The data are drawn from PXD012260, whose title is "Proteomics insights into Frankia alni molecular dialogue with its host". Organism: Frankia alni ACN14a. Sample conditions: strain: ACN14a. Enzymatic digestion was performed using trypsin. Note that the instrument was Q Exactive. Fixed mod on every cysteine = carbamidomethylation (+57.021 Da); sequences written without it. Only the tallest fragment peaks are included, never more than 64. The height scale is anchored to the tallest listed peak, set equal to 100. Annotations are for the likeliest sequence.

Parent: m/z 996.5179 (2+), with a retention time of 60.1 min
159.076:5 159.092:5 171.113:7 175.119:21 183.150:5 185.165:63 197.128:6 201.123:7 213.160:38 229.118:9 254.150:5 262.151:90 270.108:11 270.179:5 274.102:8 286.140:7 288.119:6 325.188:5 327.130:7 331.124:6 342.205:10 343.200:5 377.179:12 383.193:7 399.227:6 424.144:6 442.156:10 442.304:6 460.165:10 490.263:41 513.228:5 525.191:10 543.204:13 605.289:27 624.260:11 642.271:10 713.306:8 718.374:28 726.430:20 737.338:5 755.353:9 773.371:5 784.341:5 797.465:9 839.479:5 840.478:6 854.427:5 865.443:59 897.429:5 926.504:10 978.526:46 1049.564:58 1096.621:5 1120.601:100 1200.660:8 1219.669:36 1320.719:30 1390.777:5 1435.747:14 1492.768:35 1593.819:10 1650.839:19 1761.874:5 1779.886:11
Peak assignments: 159.076 internal-GT; 171.113 internal-VA; 175.119 y1; 185.165 a2; 201.123 internal-TV; 213.160 b2; 229.118 internal-VE; 262.151 y2; 270.108 internal-EGT-H2O; 274.102 internal-TGD; 286.140 internal-VEG; 288.119 internal-EGT; 331.124 internal-GTGD; 342.205 b3; 343.200 internal-TVAA; 377.179 y3; 399.227 b4; 490.263 y4; 605.289 y5; 718.374 y6; 755.353 b8-H2O; 773.371 b8; 854.427 b9-H2O; 865.443 y7; 978.526 y8; 1049.564 y9; 1120.601 y10; 1219.669 y11; 1320.719 y12; 1435.747 y13; 1492.768 y14; 1593.819 y15; 1650.839 y16; 1761.874 y17-H2O; 1779.886 y17
Peptide: LVEGTGDTVAALFLDLDSR - 99%
PTMs: none; Chemical formula: C87H142N22O31; Calculated monoisotopic mass: 1991.0211 Da; Error: +0.1 ppm; Matched intensity: 80%; Bond coverage: 17 of 18; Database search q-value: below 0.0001; From protein: MoaD-like protein (Molybdopterin (MPT) synthase, small subunit chlorate resistance) (FRAAL1499, Q0RQL9); Position in protein: 20-38; Organism: Frankia alni; Precursor neutral mass: 1991.021 Da